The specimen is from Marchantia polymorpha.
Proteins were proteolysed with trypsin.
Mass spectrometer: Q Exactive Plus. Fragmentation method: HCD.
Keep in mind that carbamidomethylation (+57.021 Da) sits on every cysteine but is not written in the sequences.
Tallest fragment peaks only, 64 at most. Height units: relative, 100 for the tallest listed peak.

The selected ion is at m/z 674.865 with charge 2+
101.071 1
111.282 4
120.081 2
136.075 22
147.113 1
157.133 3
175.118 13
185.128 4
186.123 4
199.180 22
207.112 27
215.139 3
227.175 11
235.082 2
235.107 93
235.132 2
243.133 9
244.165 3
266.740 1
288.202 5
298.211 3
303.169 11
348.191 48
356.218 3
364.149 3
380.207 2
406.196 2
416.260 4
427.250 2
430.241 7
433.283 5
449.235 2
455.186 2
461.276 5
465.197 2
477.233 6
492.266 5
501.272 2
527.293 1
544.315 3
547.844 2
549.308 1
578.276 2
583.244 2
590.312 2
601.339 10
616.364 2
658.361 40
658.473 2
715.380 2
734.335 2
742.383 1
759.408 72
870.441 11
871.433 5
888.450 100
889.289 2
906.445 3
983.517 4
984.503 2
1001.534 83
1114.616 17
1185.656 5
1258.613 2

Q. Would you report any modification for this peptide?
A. No modification to report.

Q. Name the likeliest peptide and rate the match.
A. YAIIETGGQQLR (99%)

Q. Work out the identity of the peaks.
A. 101.071 immonium Q, 136.075 immonium Y, 157.133 internal AI-CO, 175.118 y1, 185.128 internal AI, 199.180 internal II-CO, 207.112 a2, 215.139 internal IE-CO, 227.175 internal II, 235.107 b2, 243.133 internal IE, 288.202 y2, 298.211 internal AII, 348.191 b3, 356.218 internal IIE, 380.207 y7 2+, 416.260 y3, 427.250 internal AIIE, 433.283 a4, 461.276 b4, 492.266 y9-H2O 2+, 501.272 y9 2+, 527.293 y4-NH3, 544.315 y4, 590.312 b5, 601.339 y5, 658.361 y6, 742.383 y7-NH3, 759.408 y7, 870.441 y8-H2O, 888.450 y8, 983.517 y9-H2O, 984.503 y9-NH3, 1001.534 y9, 1114.616 y10, 1185.656 y11

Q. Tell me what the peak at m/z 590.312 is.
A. Peak m/z 590.312 -> b5: the first 5 residues (YAIIE), charge 1+.